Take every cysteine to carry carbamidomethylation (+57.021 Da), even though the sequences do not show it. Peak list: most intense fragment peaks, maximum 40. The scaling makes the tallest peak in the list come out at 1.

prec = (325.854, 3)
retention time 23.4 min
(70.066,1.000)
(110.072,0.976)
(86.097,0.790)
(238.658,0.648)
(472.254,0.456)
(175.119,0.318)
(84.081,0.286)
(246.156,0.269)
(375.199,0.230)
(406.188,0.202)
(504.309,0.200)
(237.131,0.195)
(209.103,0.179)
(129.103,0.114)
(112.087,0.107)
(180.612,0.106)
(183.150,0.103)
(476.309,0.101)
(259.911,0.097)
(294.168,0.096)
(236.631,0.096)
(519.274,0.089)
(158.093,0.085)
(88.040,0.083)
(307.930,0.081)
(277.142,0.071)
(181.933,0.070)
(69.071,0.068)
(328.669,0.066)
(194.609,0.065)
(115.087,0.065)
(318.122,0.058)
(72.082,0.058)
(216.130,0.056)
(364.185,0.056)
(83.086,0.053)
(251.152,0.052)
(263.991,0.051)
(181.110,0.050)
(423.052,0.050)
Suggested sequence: HRPIPEAR
Chance of being right: 0.90
Share of listed intensity explained: 61% | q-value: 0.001 | Organism: Mus musculus | Measured neutral mass: 974.540 Da | Residues whose order the peaks leave open: H1-R2, P3-I4
Assigned peaks:
70.066	imm(P)
86.097	imm(L/I)
110.072	imm(H)
112.087	imm(R-NH3)
158.093	y1-NH3
175.119	y1
236.631	y4(2+)
246.156	y2
277.142	b2-NH3
294.168	b2
375.199	y3
472.254	y4
476.309	a4
504.309	b4

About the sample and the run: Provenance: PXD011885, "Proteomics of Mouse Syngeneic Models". Sampled organism(s): Mus musculus. Lysis in 100 mM sodium carbonate; 20,000 g pellet as membrane fraction solubilised in RIPA; FASP digestion with trypsin/LysC; nano-LC C18 EASY-Spray column on Q Exactive, label-free (LFQ). Sample details: strain: F9; tumor type: teratocarcinoma; extract: membrane-enriched fraction. Protease: trypsin. Fragment spectra were generated by HCD and measured on Q Exactive.